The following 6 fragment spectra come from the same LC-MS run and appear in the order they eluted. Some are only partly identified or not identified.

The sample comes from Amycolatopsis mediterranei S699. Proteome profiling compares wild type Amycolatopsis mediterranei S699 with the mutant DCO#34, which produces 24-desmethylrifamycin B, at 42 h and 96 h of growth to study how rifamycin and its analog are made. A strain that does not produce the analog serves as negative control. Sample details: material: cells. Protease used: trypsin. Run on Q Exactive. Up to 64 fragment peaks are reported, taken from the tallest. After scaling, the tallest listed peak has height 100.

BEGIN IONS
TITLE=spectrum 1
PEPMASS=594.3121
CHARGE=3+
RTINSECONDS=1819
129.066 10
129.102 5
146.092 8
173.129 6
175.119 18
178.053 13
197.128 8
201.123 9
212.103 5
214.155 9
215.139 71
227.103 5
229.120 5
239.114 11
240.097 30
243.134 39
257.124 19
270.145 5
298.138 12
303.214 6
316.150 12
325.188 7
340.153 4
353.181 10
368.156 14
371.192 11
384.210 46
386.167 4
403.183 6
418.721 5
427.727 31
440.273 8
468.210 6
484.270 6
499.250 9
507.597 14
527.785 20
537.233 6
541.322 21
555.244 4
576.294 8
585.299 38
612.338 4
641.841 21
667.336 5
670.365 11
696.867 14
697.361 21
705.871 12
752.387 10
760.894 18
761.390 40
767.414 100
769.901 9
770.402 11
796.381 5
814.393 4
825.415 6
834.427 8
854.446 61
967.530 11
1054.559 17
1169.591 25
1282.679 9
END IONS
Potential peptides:
* LEQQIDSLSPETHKR (confidence 99%)
Formula: C75H125N23O27
Theoretical neutral mass: 1779.9115 Da
Precursor mass error: +1.7 ppm
Matched intensity: 85%
Bonds covered: 14 of 14
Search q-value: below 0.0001
Source protein: Polyribonucleotide nucleotidyltransferase (pnp, A0A9R0UBP2)
Protein's organism: Amycolatopsis mediterranei
Observed mass: 1779.914 Da
Matched peaks:
mz,ion
173.129,internal-SL-CO
175.119,y1
201.123,internal-SL
215.139,a2
227.103,internal-PE
229.120,internal-ID
239.114,internal-TH
243.134,b2
257.124,internal-QQ
298.138,internal-IDS-H2O
303.214,y2
316.150,internal-IDS
353.181,b3-H2O
368.156,internal-ETH
371.192,b3
384.210,y6 2+
386.167,internal-EQQ
403.183,internal-DSLS
418.721,y7-H2O 2+
427.727,y7 2+
440.273,y3
484.270,y8 2+
499.250,b4
527.785,y9 2+
541.322,y4
576.294,y10-H2O 2+
585.299,y10 2+
612.338,b5
641.841,y11 2+
670.365,y5
696.867,y12-H2O 2+
697.361,y12-NH3 2+
705.871,y12 2+
760.894,y13-H2O 2+
761.390,y13-NH3 2+
767.414,y6
769.901,y13 2+
770.402,y13 2+ iso1
796.381,b7-H2O
814.393,b7
825.415,y14-H2O 2+
834.427,y14 2+
854.446,y7
967.530,y8
1054.559,y9
1169.591,y10
1282.679,y11

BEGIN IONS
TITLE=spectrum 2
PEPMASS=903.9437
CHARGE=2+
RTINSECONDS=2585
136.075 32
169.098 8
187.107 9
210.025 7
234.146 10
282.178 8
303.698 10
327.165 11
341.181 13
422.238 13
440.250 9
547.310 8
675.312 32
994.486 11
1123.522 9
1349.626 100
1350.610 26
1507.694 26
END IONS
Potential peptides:
* VSIGTPEENDAFLEASK (confidence 90%)
Formula: C78H123N19O30
Theoretical neutral mass: 1805.8683 Da
Precursor mass error: +2.5 ppm
Matched intensity: 67%
Bonds covered: 7 of 16
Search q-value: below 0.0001
Source protein: Histidinol-phosphate aminotransferase (hisC, A0A9R0U7L1)
Protein's organism: Amycolatopsis mediterranei
Observed mass: 1805.873 Da
Matched peaks:
mz,ion
169.098,b2-H2O
187.107,b2
234.146,y2
282.178,b3-H2O
440.250,b5-H2O
547.310,y5
675.312,y12 2+
994.486,y9
1123.522,y10
1349.626,y12
1507.694,y14

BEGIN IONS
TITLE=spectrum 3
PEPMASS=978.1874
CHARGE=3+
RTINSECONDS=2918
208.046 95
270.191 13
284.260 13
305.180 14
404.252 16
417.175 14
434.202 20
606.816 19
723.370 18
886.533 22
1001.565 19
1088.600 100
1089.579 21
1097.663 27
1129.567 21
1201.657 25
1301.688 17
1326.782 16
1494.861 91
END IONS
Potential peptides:
* LRPAFASDGTITAGSASQISDGAAAVIVASK (confidence 90%)
Formula: C126H210N36O44
Theoretical neutral mass: 2931.5302 Da
Precursor mass error: +3.5 ppm
Matched intensity: 45%
Bonds covered: 9 of 30
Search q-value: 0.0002
Source protein: Probable acetyl-CoA acetyltransferase (RAM_08015, A0A9R0U702)
Protein's organism: Amycolatopsis mediterranei
Observed mass: 2931.540 Da
Matched peaks:
mz,ion
270.191,b2
305.180,y3
404.252,y4
606.816,b12-H2O 2+
723.370,b15 2+
886.533,y10
1001.565,y11
1088.600,y12
1201.657,y13
1301.688,b13

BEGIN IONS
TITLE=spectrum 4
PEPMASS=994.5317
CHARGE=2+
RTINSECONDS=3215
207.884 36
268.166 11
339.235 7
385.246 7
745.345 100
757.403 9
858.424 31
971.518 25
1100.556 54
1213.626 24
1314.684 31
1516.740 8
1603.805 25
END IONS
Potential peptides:
* LATVSTTTIELIPEGEGTR (confidence 90%)
Formula: C85H146N22O32
Theoretical neutral mass: 1987.0474 Da
Precursor mass error: +0.8 ppm
Matched intensity: 86%
Bonds covered: 7 of 18
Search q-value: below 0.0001
Source protein: Activator of HSP90 ATPase (RAM_23885, A0A9R0NYZ1)
Protein's organism: Amycolatopsis mediterranei
Observed mass: 1987.049 Da
Matched peaks:
mz,ion
268.166,b3-H2O
385.246,b4
745.345,y7
757.403,b8-H2O
858.424,y8
971.518,y9
1100.556,y10
1213.626,y11
1314.684,y12
1603.805,y15

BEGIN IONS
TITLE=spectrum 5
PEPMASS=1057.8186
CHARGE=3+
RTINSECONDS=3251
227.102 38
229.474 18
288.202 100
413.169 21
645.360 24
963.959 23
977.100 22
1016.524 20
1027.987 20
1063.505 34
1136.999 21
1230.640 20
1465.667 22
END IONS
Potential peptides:
* ELPEADDEFAQM[Oxidation]ASEFDTIEELKNDLR (confidence 60%)
Observed mass: 3170.434 Da
Matched peaks:
mz,ion
227.102,internal-PE
288.202,y2
413.169,internal-PEAD
963.959,y16 2+
977.100,y25 3+
1027.987,y17 2+
1063.505,y18 2+

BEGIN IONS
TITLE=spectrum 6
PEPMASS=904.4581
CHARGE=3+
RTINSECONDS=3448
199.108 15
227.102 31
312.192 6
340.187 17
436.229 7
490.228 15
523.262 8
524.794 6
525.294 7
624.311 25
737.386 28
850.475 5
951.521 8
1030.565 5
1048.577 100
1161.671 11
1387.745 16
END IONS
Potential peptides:
* FLNDITAAYADEPELPTLLTSGGFR (confidence 90%)
Formula: C123H187N29O40
Theoretical neutral mass: 2710.3490 Da
Precursor mass error: +1.3 ppm
Matched intensity: 100%
Bonds covered: 10 of 24
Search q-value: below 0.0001
Source protein: 6-phosphogluconate dehydrogenase, decarboxylating (RAM_02020, A0A9R0NQT7)
Protein's organism: Amycolatopsis mediterranei
Observed mass: 2710.352 Da
Matched peaks:
mz,ion
199.108,internal-PT
227.102,internal-EP
312.192,internal-LPT
340.187,internal-PEL
436.229,y4
490.228,b4
523.262,y5
524.794,y10 2+
525.294,y10 2+ iso1
624.311,y6
737.386,y7
850.475,y8
951.521,y9
1030.565,y10-H2O
1048.577,y10
1161.671,y11
1387.745,y13